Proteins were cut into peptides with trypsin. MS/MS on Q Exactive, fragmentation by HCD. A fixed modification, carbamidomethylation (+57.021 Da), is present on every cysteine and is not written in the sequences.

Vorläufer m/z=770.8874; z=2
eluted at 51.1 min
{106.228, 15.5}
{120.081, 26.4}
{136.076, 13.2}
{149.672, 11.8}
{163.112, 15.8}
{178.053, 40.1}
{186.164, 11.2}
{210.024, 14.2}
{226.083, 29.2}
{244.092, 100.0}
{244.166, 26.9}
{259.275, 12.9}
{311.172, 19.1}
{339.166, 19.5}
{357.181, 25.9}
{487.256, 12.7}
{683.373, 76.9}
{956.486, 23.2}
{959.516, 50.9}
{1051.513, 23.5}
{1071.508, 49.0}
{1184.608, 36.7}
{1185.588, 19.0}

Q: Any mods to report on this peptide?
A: No reportable modification.

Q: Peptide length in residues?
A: Residue count: 14.

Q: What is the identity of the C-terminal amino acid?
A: Lysine [K].

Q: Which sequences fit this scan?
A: ENIIDCLPVGDAPK
P(correct): 99%

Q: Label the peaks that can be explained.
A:
y2 244.17
y5 487.26
y7 683.37
y9 956.49
y10 1071.51
y11 1184.61
b2 244.09
b3 357.18
b2-H2O 226.08
b3-H2O 339.17

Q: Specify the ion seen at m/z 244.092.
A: m/z 244.092 is due to b2, that is, the first 2 residues (EN), charge 1+.

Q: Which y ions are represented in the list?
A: y2, y5, y7, y9, y10 and y11.

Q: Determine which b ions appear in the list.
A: b2 and b3.

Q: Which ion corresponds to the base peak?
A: That's b2 at m/z 244.092, in other words the first 2 residues (EN), charge 1+.